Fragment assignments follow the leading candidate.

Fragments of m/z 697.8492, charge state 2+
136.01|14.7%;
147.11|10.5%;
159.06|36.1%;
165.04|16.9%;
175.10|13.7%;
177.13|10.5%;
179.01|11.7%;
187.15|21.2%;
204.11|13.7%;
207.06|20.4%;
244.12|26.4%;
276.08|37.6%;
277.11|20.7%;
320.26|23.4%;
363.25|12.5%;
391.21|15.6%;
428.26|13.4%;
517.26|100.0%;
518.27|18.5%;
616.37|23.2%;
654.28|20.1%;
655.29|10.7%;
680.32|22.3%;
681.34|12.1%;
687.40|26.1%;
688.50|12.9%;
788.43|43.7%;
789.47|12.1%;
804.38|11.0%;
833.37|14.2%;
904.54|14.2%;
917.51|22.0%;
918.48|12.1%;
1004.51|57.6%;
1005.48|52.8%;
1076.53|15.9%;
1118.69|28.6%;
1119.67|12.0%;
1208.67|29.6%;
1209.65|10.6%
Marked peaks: y1 at 175.10 | y2 at 276.08 | y3 at 363.25 | y5 at 517.26 | y6 at 616.37 | y7 at 687.40 | y8 at 788.43 | y9 at 917.51 | y10 at 1004.51 | y12 at 1208.67 | y13^2 at 654.28 | b2 at 187.15 | b3 at 244.12 | b4 at 391.21 | a2 at 159.06 | a7 at 680.32 | y5+i at 518.27 | y7+i at 688.50 | y8+i at 789.47 | y9+i at 918.48 | y12+i at 1209.65
Best match: SVGFSETAVPGSTR [firm]
Mass error: +0.1 ppm | Explained intensity: 64% | Source protein: Periaxin (Prx, O55103) | Taxon: Mus musculus | Neutral mass: 1393.684 Da

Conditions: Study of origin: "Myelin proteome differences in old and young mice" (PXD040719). The analysed material came from Mus musculus. The protease here was trypsin. Mass spectrometer: Orbitrap Fusion Lumos. Fragmentation method: HCD. Expect fragment mass errors of up to 0.5 m/z.